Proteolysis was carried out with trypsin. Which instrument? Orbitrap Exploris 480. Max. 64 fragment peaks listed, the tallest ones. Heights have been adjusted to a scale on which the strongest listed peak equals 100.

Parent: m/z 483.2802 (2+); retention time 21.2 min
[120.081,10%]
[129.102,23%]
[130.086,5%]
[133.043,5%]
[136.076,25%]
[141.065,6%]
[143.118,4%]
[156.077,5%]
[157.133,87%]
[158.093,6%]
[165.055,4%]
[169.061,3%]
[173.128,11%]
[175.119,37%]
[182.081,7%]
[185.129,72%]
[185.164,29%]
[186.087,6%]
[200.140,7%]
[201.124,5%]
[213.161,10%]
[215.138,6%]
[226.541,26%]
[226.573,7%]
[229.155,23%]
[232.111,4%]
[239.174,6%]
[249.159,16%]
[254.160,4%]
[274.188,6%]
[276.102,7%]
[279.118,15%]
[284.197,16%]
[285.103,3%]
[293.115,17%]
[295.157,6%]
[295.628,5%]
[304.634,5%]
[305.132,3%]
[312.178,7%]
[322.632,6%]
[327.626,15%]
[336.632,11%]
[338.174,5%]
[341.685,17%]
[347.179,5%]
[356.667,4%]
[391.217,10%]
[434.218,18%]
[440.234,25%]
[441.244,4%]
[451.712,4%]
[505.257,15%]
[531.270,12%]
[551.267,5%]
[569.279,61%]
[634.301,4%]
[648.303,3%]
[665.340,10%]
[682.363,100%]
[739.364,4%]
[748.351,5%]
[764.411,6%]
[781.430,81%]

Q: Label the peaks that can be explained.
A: 175.119 y1; 312.178 y2; 440.234 y3; 569.279 y4; 682.363 y5; 341.685 y5^2; 781.430 y6; 391.217 y6^2; 185.129 b2; 284.197 b3; 158.093 y1-NH3; 551.267 y4-H2O; 665.340 y5-NH3; 764.411 y6-NH3; 157.133 a2; 185.164 internal LV-CO; 213.161 internal LV

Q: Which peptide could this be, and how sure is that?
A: ALVIEQHR, high, 99%

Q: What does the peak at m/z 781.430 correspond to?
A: For m/z 781.430, the assignment is y6: the last 6 residues (VIEQHR), charge 1+.